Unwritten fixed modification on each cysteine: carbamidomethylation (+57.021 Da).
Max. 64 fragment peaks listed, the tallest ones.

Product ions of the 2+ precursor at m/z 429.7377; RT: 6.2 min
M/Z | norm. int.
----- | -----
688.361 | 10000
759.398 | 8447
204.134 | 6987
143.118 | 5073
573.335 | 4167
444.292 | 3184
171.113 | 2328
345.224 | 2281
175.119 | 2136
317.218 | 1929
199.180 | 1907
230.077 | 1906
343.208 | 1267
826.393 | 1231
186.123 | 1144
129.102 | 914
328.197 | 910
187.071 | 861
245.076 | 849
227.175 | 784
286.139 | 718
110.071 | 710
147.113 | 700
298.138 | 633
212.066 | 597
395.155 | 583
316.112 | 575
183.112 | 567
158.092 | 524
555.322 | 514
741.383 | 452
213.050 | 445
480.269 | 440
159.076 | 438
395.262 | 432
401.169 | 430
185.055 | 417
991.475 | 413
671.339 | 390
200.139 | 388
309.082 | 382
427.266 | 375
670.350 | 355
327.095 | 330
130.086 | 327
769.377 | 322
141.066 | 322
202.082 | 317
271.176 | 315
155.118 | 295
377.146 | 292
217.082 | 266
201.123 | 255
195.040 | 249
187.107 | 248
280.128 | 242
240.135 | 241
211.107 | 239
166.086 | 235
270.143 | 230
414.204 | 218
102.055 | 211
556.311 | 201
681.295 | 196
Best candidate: VADEVGLR
Est. probability: 0.99
Modifications: none | Chemical formula: C36H63N11O13 | Mass error: +0.2 ppm | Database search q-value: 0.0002 | Neutral mass: 857.461 Da | Order not fixed by the main ion series: G6-L7
Fragment ions:
102.055,imm(E)
143.118,a2
158.092,y1-NH3
159.076,internal AD-CO
171.113,b2
175.119,y1
187.071,internal AD
217.082,internal DE-CO
245.076,internal DE
271.176,y2-NH3
286.139,b3
316.112,internal ADE
328.197,y3-NH3
345.224,y3
401.169,internal DEVG
427.266,y4-NH3
444.292,y4
555.322,y5-H2O
556.311,y5-NH3
573.335,y5
670.350,y6-H2O
671.339,y6-NH3
688.361,y6
741.383,y7-H2O
759.398,y7

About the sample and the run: Protein digestion was performed with trypsin. Instrument = Orbitrap Fusion Lumos.